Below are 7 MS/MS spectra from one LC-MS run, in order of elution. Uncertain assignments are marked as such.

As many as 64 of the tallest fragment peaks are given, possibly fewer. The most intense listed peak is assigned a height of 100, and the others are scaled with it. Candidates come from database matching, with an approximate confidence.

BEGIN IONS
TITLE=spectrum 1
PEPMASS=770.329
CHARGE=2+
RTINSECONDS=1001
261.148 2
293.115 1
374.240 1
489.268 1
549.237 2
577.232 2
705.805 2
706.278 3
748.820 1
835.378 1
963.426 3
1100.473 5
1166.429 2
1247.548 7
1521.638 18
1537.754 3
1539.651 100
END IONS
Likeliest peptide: no reliable match

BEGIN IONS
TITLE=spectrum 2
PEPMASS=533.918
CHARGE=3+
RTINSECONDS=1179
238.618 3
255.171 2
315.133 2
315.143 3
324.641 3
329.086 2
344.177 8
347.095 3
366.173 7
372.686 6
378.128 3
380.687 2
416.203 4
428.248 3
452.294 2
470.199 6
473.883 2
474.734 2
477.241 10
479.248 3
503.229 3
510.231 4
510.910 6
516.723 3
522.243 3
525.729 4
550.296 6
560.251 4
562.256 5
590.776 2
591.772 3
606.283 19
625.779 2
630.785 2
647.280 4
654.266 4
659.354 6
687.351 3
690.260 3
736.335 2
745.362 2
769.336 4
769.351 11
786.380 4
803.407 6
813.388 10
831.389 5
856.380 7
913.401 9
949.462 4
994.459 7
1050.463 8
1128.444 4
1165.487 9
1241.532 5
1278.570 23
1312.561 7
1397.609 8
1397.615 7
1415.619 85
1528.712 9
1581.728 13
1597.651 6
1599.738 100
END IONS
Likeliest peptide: ALHLDHGSYEGC(cam)LK
Certainty: 99%
Modifications: carbamidomethylation on C12
Ion assignments:
477.241 → y_4+
606.283 → y_5+
769.351 → y_6+
856.380 → y_7+
913.401 → y_8+
1050.463 → y_9+
525.729 → y_9++
1165.487 → y_10+
1278.570 → y_11+
1415.619 → y_12+
1528.712 → y_13+
550.296 → b_5+
687.351 → b_6+
344.177 → b_6++
372.686 → b_7++
831.389 → b_8+
416.203 → b_8++
994.459 → b_9+
562.256 → b_10++
590.776 → b_11++
516.723 → y_9-H2O++
630.785 → y_11-H2O++
1397.615 → y_12-H2O+
813.388 → b_8-H2O+
659.354 → a_6+
803.407 → a_8+
1599.738 → prec+
366.173 → internal HLD
503.229 → internal HLDH

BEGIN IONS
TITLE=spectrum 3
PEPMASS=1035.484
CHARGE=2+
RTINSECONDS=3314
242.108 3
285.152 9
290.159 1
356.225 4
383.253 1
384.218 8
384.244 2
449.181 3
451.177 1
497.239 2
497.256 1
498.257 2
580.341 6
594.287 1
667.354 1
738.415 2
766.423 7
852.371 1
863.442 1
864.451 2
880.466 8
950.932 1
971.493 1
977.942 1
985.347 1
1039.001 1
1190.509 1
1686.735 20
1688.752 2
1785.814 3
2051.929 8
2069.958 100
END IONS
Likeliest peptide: AVNVPVWNPENC(cam)IQC(cam)NR
Certainty: 85%
Modifications: carbamidomethylation on C12 and carbamidomethylation on C15
Ion assignments:
1190.509 → y_9+
1686.735 → y_13+
1785.814 → y_14+
285.152 → b_3+
384.218 → b_4+
580.341 → b_6+
766.423 → b_7+
880.466 → b_8+
863.442 → b_8-NH3+
356.225 → a_4+
2069.958 → prec+

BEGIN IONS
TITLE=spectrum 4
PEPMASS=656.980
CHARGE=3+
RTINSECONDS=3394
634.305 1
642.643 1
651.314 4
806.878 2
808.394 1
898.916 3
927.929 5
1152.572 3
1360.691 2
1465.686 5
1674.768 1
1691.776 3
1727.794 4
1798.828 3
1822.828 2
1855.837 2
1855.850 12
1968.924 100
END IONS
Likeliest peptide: IGADFPTDPKEQLMGAIK + a calcium ion in place of two protons (+37.947 Da) (site open)
Certainty: 40%
Ion assignments:
1152.572 → y_10+
634.305 → y_11++
1465.686 → y_13+
1727.794 → y_15+
1798.828 → y_16+
1855.850 → y_17+
1822.828 → b_17+
651.314 → prec-NH3+++
1968.924 → prec+

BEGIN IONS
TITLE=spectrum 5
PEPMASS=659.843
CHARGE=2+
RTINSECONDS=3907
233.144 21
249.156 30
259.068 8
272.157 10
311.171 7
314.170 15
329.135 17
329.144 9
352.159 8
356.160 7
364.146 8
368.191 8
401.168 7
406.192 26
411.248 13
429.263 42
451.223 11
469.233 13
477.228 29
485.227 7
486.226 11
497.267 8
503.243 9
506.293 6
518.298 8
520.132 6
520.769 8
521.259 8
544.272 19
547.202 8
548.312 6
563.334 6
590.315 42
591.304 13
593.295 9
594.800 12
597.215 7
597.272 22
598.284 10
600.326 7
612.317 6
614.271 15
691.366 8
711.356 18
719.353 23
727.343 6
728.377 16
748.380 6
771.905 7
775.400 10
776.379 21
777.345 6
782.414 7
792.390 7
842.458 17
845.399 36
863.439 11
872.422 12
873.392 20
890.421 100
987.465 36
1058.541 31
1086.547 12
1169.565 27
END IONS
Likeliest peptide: LYEALEGNPVTI
Certainty: 99%
Modifications: none
Ion assignments:
233.144 → y_2+
429.263 → y_4+
600.326 → y_6+
842.458 → y_8+
406.192 → b_3+
477.228 → b_4+
590.315 → b_5+
719.353 → b_6+
776.379 → b_7+
890.421 → b_8+
987.465 → b_9+
1086.547 → b_10+
411.248 → y_4-H2O+
711.356 → y_7-H2O+
872.422 → b_8-H2O+
873.392 → b_8-NH3+
1169.565 → b_11-H2O+
249.156 → a_2+
748.380 → a_7+
1058.541 → a_10+
314.170 → internal EAL
364.146 → internal YEA
368.191 → internal GNPV

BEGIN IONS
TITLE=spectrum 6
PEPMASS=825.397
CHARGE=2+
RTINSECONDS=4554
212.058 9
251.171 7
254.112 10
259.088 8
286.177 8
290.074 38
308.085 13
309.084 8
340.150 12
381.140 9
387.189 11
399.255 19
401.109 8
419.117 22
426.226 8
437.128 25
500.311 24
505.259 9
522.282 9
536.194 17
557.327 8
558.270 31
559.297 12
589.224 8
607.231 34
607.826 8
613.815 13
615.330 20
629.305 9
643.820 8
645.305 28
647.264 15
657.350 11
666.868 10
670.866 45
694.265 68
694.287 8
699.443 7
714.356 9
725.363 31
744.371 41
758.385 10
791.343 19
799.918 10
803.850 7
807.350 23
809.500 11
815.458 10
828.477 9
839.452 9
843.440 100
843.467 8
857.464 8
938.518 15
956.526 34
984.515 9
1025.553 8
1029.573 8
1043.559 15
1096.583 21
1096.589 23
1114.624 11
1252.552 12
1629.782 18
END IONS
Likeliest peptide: SVVITDEVISAVEEC(cam)
Certainty: 99%
Modifications: carbamidomethylation on C15
Ion assignments:
308.085 → y_2+
437.128 → y_3+
536.194 → y_4+
607.231 → y_5+
694.265 → y_6+
807.350 → y_7+
286.177 → b_3+
399.255 → b_4+
500.311 → b_5+
615.330 → b_6+
744.371 → b_7+
843.440 → b_8+
956.526 → b_9+
1043.559 → b_10+
290.074 → y_2-H2O+
419.117 → y_3-H2O+
589.224 → y_5-H2O+
938.518 → b_9-H2O+
1025.553 → b_10-H2O+
1096.589 → b_11-H2O+
259.088 → internal EE

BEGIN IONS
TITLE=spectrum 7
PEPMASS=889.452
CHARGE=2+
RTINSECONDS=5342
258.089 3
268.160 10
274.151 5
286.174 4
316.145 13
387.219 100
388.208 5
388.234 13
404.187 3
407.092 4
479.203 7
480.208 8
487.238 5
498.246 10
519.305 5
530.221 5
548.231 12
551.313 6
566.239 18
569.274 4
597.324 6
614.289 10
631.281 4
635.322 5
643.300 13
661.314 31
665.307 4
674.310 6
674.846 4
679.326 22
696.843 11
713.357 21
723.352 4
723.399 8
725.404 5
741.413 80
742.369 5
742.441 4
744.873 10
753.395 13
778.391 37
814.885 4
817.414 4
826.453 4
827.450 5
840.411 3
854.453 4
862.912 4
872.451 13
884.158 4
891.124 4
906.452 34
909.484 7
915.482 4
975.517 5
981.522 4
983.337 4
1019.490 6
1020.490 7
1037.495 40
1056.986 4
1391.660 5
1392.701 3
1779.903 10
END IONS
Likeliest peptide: DSLYSIVQMPSGIPVAT
Certainty: 90%
Modifications: none
Ion assignments:
387.219 → y_4+
741.413 → y_8+
872.451 → y_9+
316.145 → b_3+
479.203 → b_4+
566.239 → b_5+
679.326 → b_6+
778.391 → b_7+
906.452 → b_8+
1037.495 → b_9+
1391.660 → b_13+
723.399 → y_8-H2O+
854.453 → y_9-H2O+
548.231 → b_5-H2O+
661.314 → b_6-H2O+
1019.490 → b_9-H2O+
1020.490 → b_9-NH3+
551.313 → internal PSGIPV

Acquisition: Protein cleavage by trypsin.